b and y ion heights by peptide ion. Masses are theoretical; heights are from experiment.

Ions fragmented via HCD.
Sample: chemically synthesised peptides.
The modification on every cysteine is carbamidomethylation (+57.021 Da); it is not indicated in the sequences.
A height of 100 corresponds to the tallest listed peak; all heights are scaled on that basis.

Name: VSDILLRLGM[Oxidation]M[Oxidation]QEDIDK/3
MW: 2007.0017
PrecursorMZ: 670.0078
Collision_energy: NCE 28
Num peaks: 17
147.113 15 y(1)
187.108 32 b(2)
262.140 10 y(2)
302.135 30 b(3)
375.224 9 y(3)
415.219 10 b(4)
490.251 2 y(4)
528.303 9 b(5)
606.268 2 y(10)++
619.293 2 y(5)
684.318 19 y(11)++
740.860 61 y(12)++
797.402 100 y(13)++
817.400 3 b(14)++
853.944 28 y(14)++
911.458 90 y(15)++
954.974 91 y(16)++

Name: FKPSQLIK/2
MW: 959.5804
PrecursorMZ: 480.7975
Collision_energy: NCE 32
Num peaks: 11
147.113 6 y(1)
260.197 2 y(2)
276.171 17 b(2)
343.216 8 y(6)++
373.281 3 y(3)
407.263 5 y(7)++
501.340 3 y(4)
588.372 5 y(5)
685.424 100 y(6)
701.398 1 b(6)
813.519 1 y(7)

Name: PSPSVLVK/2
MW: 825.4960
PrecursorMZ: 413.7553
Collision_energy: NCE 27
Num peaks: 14
147.113 10 y(1)
185.092 43 b(2)
246.181 6 y(2)
321.713 31 y(6)++
359.265 6 y(3)
365.229 2 y(7)++
369.177 1 b(4)
458.334 3 y(4)
468.245 3 b(5)
545.366 6 y(5)
581.329 7 b(6)
642.419 100 y(6)
680.398 1 b(7)
729.451 39 y(7)

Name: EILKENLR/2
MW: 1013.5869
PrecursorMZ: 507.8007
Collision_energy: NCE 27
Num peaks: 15
175.119 12 y(1)
243.134 60 b(2)
288.203 4 y(2)
330.195 28 y(5)++
356.218 7 b(3)
386.737 100 y(6)++
402.246 21 y(3)
443.279 28 y(7)++
484.313 2 b(4)
531.289 87 y(4)
613.356 2 b(5)
659.383 81 y(5)
727.398 1 b(6)
772.468 90 y(6)
840.483 2 b(7)

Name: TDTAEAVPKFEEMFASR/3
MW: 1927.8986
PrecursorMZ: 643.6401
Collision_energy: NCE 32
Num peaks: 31
175.119 6 y(1)
217.082 48 b(2)
240.632 1 y(4)++
262.151 4 y(2)
306.152 1 y(5)++
318.130 15 b(3)
333.188 9 y(3)
389.167 3 b(4)
480.257 14 y(4)
508.729 1 y(8)++
518.209 2 b(5)
572.776 11 y(9)++
589.246 3 b(6)
595.290 1 b(11)++
611.297 13 y(5)
621.303 100 y(10)++
670.837 11 y(11)++
688.315 1 b(7)
706.356 10 y(12)++
740.340 13 y(6)
770.877 13 y(13)++
806.395 12 y(14)++
856.919 12 y(15)++
869.382 14 y(7)
914.433 5 y(16)++
1016.451 33 y(8)
1144.546 5 y(9)
1241.598 43 y(10)
1318.616 1 b(12)
1340.667 2 y(11)
1411.704 1 y(12)

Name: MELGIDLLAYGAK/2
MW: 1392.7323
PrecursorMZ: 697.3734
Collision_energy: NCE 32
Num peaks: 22
147.113 4 y(1)
218.150 3 y(2)
261.090 100 b(2)
275.171 15 y(3)
368.224 1 y(7)++
374.174 11 b(3)
431.196 12 b(4)
438.235 29 y(4)
482.279 1 y(9)++
509.272 29 y(5)
544.280 1 b(5)
567.332 1 y(11)++
622.356 20 y(6)
659.307 2 b(6)
735.440 19 y(7)
772.391 1 b(7)
850.467 54 y(8)
956.512 1 b(9)
963.551 13 y(9)
1020.572 57 y(10)
1133.656 35 y(11)
1262.699 5 y(12)

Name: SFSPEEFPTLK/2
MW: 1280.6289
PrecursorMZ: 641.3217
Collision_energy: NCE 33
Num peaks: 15
147.113 15 y(1)
235.108 71 b(2)
260.197 12 y(2)
303.186 1 y(5)++
322.140 16 b(3)
361.245 6 y(3)
432.229 1 y(7)++
458.297 85 y(4)
480.755 100 y(8)++
524.271 14 y(9)++
605.366 33 y(5)
734.408 33 y(6)
863.451 36 y(7)
960.504 51 y(8)
1047.536 28 y(9)

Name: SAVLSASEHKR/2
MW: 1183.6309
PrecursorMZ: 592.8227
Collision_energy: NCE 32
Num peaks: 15
159.076 20 b(2)
175.119 27 y(1)
258.145 72 b(3)
303.214 5 y(2)
371.229 4 b(4)
407.712 11 y(7)++
440.273 5 y(3)
464.254 31 y(8)++
513.788 23 y(9)++
529.298 4 b(6)
656.347 22 y(5)
727.385 33 y(6)
814.417 100 y(7)
927.501 55 y(8)
1026.569 7 y(9)